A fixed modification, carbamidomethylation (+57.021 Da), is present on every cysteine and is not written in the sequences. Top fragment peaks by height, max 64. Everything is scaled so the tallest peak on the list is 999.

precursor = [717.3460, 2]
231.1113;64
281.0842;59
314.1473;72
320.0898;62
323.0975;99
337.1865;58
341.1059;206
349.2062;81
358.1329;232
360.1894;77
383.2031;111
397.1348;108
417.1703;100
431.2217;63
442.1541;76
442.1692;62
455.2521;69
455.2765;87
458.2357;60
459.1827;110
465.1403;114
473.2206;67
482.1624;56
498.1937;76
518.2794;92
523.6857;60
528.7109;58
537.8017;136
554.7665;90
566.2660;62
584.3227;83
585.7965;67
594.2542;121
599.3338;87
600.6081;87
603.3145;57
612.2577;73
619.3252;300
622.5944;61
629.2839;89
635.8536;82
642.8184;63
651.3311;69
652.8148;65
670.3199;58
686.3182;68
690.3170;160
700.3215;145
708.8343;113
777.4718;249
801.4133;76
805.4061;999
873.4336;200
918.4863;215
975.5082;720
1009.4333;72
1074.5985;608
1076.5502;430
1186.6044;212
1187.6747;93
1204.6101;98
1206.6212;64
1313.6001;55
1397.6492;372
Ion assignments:
805.41  y6
975.51  y8
1076.55  y9
619.33  y5
358.13  b3
918.49  y7
1186.60  y10-H2O
341.11  b3-NH3
708.83  p-NH3 2+
459.18  b4
1204.61  y10
518.28  y4
629.28  b6
442.15  b4-NH3
498.19  b5-H2O
612.26  b6-NH3
473.22  internal TELE
458.24  internal TGLW
Suggested sequence: DNQTGLWTELEK
Conf.: 99%
Other possibilities: none
Modifications: none
Monoisotopic mass: 1432.6834 Da
Precursor error: -4.2 ppm
Share of listed intensity explained: 46%
Protein match: Glomulin, FKBP associated protein (GLMN, E1BA27)
Residues: 489-500
Stretches of unproven order: D1-N2, E9-K12
Likely also present: VM[+15.9949]LPESSLLVTTK [z=2] - y3 349.21, b3 360.19, b8 873.43, y10 1074.60, y11 1187.67

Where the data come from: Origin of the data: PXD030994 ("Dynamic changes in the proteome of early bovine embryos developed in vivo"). Sample source (organism): Bos taurus. Conditions of this sample: strain: Holstein (donor dams); material: pooled embryos; setting: developed in vivo; time: 8-12 cell stage. For digestion, trypsin was used. Acquisition instrument: timsTOF Pro.